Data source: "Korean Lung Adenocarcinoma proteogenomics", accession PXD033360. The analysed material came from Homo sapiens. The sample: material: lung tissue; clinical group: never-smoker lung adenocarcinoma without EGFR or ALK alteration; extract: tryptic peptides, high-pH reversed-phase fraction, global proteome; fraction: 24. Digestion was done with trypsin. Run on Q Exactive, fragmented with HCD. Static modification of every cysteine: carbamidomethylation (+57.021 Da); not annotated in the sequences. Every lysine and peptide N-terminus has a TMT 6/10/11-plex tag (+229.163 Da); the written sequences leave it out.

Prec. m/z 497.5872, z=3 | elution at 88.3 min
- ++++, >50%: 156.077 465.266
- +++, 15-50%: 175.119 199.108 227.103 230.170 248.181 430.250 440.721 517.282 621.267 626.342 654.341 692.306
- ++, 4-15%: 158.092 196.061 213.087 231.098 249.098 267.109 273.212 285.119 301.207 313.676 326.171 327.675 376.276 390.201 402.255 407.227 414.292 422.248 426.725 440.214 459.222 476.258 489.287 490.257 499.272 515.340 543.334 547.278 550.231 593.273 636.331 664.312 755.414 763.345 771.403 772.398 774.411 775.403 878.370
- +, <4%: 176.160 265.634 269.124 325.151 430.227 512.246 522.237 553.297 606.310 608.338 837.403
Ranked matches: {"AESHPEVNIEH": "99%"}
Molecular formula: C61[13C]4H100N17[15N]O22 | Calculated mass: 1489.7364 Da | Precursor mass error: +2.3 ppm | Bonds covered: 9 of 10 | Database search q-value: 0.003 | Taxon: Homo sapiens | Neutral mass: 1489.740 Da | Order not shown by the fragments: P5-E6
Matched peaks: y1 = 156.077; b2 = 430.250; cleaved tag = 230.170; b3 = 517.282; b4 = 654.341; b6²⁺ = 440.721; a4 = 626.342; b1 = 301.207; a3 = 489.287; int PEVN = 440.214; b8²⁺ = 547.278; y2-H2O = 267.109; a2 = 402.255; b4²⁺ = 327.675; b7²⁺ = 490.257; b3-H2O = 499.272; int PEV = 326.171; a1 = 273.212; y2 = 285.119; b4-H2O = 636.331; y7 = 837.403; int PEVNI = 553.297; y4 = 512.246